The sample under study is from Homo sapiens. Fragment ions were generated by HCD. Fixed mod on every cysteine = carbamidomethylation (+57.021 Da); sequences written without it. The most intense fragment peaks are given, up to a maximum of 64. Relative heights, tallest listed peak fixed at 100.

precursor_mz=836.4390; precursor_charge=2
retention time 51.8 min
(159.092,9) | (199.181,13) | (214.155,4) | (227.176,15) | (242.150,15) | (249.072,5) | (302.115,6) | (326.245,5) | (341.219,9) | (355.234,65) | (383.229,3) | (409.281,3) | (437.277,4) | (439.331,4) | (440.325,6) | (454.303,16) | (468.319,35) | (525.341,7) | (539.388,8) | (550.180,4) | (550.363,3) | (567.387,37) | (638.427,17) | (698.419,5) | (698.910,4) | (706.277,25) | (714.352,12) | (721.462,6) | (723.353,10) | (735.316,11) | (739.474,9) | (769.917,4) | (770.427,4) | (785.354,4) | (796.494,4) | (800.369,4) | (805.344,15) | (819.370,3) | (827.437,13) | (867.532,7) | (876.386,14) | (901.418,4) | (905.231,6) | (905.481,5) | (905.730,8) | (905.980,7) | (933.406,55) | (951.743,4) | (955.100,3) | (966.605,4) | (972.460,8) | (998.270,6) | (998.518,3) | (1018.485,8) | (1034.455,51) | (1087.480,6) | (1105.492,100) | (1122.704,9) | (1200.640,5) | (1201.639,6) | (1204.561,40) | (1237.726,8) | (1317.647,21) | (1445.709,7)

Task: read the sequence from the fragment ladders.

For precursor m/z 836.4390 and charge 2+: neutral mass 1670.863 Da.

y series, C-terminal residue first, counted from water plus a proton (19.018):
y2 249.072: +230.054 = a gap consistent with D + D
y4 550.180: +301.108 = possibly D + W
y5 706.277: +156.097 = R
y6 805.344: +99.067 = V
y7 876.386: +71.042 = A
y8 933.406: +57.020 = G
y9 1034.455: +101.049 = T
y10 1105.492: +71.037 = A
y11 1204.561: +99.069 = V
y12 1317.647: +113.086 = L/I
y13 1445.709: +128.062 = Q
Delta (MH+ - last y): 226.16 = a gap consistent with L/I + L/I

b series, reading in from the N-terminus, initial value a proton (1.007):
b2 227.176: +226.169 = a gap consistent with L/I + L/I
b3 355.234: +128.058 = Q
b4 468.319: +113.085 = L/I
b5 567.387: +99.068 = V
b6 638.427: +71.040 = A
b7 739.474: +101.047 = T
b8 796.494: +57.020 = G
b9 867.532: +71.038 = A
b10 966.605: +99.073 = V
b11 1122.704: +156.099 = R
b12 1237.726: +115.022 = D
From the last b ion to the whole peptide (MH+ - H2O): 416.13 = an unresolved gap

Joining the ladders at b 1237.726 and y 249.072: 186.08 = W

Reading, N- to C-terminus: <gap 226.169>QLVATGAVRDW<gap 230.054> (unresolved stretches are given as masses). Mass does not tell L from I, so L stands for either.

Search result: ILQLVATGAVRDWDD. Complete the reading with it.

226.169 Da is IL, whose residues add up to 226.168.
230.054 Da is DD, whose residues add up to 230.054.
Calculated mass 1670.863 Da; observed 1670.863 Da.

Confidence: firm, 99%
Labelled peaks:
mz,ion
249.072,y2
550.180,y4
706.277,y5
805.344,y6
876.386,y7
933.406,y8
1034.455,y9
1105.492,y10
1204.561,y11
1317.647,y12
1445.709,y13
723.353,y13^2+
227.176,b2
355.234,b3
468.319,b4
567.387,b5
638.427,b6
739.474,b7
796.494,b8
867.532,b9
966.605,b10
1122.704,b11
1237.726,b12
769.917,b14^2+
1087.480,y10-18
714.352,y13-18^2+
550.363,b5-17
721.462,b7-18
199.181,a2
440.325,a4
539.388,a5
827.437,p-18^2+
214.155,int(LQ-28)
242.150,int(LQ)
302.115,int(DW)
341.219,int(QLV)
454.303,int(LQLV)
159.092,imm(W)